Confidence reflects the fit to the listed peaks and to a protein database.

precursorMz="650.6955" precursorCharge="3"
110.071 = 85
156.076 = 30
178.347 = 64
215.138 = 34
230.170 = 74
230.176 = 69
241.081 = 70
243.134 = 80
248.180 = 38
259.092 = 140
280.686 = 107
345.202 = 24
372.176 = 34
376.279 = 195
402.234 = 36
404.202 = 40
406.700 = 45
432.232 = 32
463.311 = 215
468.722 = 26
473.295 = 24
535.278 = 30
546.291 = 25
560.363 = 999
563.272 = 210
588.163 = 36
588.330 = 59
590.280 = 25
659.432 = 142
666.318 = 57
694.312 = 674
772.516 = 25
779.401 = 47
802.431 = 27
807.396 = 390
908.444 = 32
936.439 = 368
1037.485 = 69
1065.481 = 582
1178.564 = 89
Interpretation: [TMT6plex]-DSMMIEELLVPSK[TMT6plex], probability 99%
Modifications: a TMT 6/10/11-plex tag on the N-terminus and a TMT 6/10/11-plex tag on K13; Molecular formula: C80[13C]8H150N16[15N]2O26S2; Monoisotopic mass: 1949.0619 Da; Mass error: +1.4 ppm; Explained intensity: 88%; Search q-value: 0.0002; Stretches of unproven order: none
Matched peaks:
y1	376.28
y2	463.31
y3	560.36
y3++	280.69
y4	659.43
y5	772.52
b1	345.20
b2	432.23
b3	563.27
b4	694.31
b5	807.40
b6	936.44
b7	1065.48
b8	1178.56
a3	535.28
a4	666.32
a5	779.40
a6	908.44
a7	1037.49
internal-IE-CO	215.14
internal-EE-H2O	241.08
internal-IE	243.13
internal-EE	259.09
internal-IEE	372.18
whole tag	230.17

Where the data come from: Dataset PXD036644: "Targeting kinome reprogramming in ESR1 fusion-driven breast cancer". Species in the dataset: Homo sapiens and Mus musculus. Conditions of this sample: material: patient-derived xenograft tumor; clinical group: ER-positive breast cancer; fraction: 04. Protease used: trypsin. The fragmentation method was HCD, and the measurements were made on LTQ Orbitrap.